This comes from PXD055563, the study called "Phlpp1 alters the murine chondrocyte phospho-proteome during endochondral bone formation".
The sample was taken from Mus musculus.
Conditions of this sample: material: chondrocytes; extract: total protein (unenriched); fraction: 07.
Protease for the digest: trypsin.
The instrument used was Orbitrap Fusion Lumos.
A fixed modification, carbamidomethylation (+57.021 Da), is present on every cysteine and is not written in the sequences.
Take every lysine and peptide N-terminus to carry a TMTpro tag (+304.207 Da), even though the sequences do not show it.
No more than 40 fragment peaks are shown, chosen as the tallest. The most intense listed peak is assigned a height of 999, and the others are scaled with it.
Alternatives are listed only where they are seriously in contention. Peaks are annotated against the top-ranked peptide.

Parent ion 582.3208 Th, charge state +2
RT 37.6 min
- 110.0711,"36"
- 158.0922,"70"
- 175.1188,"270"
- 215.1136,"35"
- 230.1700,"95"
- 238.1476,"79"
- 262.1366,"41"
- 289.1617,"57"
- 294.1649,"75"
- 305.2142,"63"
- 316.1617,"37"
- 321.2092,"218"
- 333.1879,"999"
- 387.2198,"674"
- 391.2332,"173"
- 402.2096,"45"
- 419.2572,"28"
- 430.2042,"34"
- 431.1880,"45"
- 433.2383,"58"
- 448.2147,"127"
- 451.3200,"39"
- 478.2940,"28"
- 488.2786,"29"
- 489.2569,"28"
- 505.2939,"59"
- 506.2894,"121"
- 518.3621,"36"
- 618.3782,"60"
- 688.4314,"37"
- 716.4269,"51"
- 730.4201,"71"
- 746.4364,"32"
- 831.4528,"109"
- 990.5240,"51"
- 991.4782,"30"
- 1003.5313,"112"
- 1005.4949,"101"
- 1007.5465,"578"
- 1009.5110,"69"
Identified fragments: y3 333.1879 | y1 175.1188 | y4 448.2147 | b3 506.2894 | b6 831.4528 | y1-NH3 158.0922 | tag ion 305.2142 | b5 716.4269 | y4-NH3 431.1880 | y3-NH3 316.1617 | a5 688.4314 | y2-NH3 215.1136 | y4-H2O 430.2042 | b3-H2O 488.2786 | a3 478.2940 | b2 419.2572
Candidates:
* GGSPLN(deam)TGR 0.99
Modifications: deamidation on N6
Calculated monoisotopic mass: 1162.6267 Da
Precursor error: +0.3 ppm
Share of listed intensity explained: 43%
Backbone bonds with an ion: 5 of 8
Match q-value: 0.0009
Protein match: Collagen alpha-3(VI) chain (Col6a3, E9PWQ3)
Observed mass: 1162.627 Da
Order not shown by the fragments: G1-G2, P4-L5, T7-G8